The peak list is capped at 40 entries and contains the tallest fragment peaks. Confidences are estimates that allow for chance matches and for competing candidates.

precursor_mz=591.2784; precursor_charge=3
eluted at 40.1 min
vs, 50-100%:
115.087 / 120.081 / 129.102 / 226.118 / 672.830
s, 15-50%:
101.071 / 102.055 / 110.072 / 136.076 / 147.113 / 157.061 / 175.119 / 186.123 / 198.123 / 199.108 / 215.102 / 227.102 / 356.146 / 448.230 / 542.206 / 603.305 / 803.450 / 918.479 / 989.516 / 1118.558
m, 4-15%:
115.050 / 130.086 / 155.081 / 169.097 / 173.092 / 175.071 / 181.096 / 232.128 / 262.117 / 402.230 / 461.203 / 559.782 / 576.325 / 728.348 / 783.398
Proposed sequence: SDPQPEEADGGLKSWR [0.99]
Chemical formula: C75H114N22O28 | Protein match: F-actin-capping protein subunit alpha-1 (CAPZA1, P52907) | Measured neutral mass: 1770.813 Da | Order not shown by the fragments: S1-Q4, P5-E6, G10-L12, S14-W15
What each peak is: 175.119 (y1) | 448.230 (y3) | 576.325 (y4) | 803.450 (y7) | 402.230 (y7++) | 918.479 (y8) | 989.516 (y9) | 1118.558 (y10) | 559.782 (y10++) | 672.830 (y12++) | 728.348 (y13-NH3++) | 175.071 (a2) | 356.146 (int. PEE) | 542.206 (int. PEEAD) | 101.071 (immonium Q) | 102.055 (immonium E)

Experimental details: Biological source: Homo sapiens. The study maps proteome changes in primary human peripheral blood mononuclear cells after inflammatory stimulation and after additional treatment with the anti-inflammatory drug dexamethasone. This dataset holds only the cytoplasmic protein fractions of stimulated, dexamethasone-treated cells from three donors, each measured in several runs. Experimental condition: material: peripheral blood mononuclear cells; treatment: inflammatory stimulation plus dexamethasone; extract: cytoplasmic proteins. MS/MS fragmentation: HCD.